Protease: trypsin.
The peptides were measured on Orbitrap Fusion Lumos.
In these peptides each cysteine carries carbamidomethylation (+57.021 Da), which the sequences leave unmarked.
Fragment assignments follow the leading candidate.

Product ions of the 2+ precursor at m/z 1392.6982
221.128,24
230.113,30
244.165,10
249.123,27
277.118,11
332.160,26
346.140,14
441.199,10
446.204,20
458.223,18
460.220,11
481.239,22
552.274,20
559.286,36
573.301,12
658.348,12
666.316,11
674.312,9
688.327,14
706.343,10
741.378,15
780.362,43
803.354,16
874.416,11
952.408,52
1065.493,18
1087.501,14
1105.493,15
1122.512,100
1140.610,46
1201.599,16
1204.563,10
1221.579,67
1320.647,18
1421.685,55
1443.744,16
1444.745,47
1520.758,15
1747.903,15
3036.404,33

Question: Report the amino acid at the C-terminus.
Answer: Lysine (K).

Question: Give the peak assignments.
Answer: 481.24 = y4 | 552.27 = y5 +A | 666.32 = y6 +N | 780.36 = y7 +N | 952.41 = y9 +GD | 1065.49 = y10 +L | 1122.51 = y11 +G | 1221.58 = y12 +V | 1320.65 = y13 +V | 1421.69 = y14 +T | 1520.76 = y15 +V | 1747.90 = y17 +NL | 249.12 = b2 +TF | 706.34 = b6 | 874.42 = b8 +PA | 1105.49 = y11-NH3 | 1204.56 = y12-NH3 | 332.16 = b3-H2O | 460.22 = b4-H2O | 573.30 = b5-H2O | 688.33 = b6-H2O | 221.13 = a2 | 230.11 = int. TQ | 446.20 = int. PAYN | 458.22 = int. TQLD | 559.29 = int. PAYNL | 658.35 = int. PAYNLV

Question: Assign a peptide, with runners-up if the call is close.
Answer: TFTQLDPAYNLVTVVGLGDNNAGYNK - confident

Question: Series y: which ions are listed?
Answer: y4, y5, y6, y7, y9, y10, y11, y12, y13, y14, y15 and y17.